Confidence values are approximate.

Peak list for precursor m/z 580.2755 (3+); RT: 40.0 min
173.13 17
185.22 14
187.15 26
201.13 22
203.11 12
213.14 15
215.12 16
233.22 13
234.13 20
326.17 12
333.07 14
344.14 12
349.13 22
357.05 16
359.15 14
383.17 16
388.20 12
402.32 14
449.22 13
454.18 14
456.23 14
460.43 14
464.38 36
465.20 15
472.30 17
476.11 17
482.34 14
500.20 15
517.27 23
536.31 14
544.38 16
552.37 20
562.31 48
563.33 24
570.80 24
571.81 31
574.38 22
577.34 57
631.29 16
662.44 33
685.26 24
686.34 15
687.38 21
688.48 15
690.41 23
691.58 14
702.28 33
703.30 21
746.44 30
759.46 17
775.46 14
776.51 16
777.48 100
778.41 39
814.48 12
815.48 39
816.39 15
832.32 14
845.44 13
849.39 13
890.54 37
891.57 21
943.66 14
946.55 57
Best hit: SDENANAFISLLDDSK (99%)
Calculated mass: 1737.8057 Da | Intensity explained: 39%
Annotation:
234.13: y2
349.13: y3
464.38: y4
577.34: y5
690.41: y6
777.48: y7
890.54: y8
203.11: b2
517.27: b5
631.29: b6
702.28: b7
849.39: b8
759.46: y7-H2O
500.20: b5-NH3
685.26: b7-NH3
574.38: parent-H2O+++
465.20: y4 isotope
778.41: y7 isotope
891.57: y8 isotope

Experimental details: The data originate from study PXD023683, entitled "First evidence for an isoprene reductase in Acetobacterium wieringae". Sample conditions: organism: enrichment culture (Acetobacterium wieringae and Comamonas sp.); material: cells; medium: H2/bicarbonate minimal medium; treatment: no isoprene; time: 10 days. Proteolysis was carried out with trypsin. Fragmentation: HCD; instrument: Orbitrap Fusion Lumos. Fragment m/z values are accurate only to about 0.5.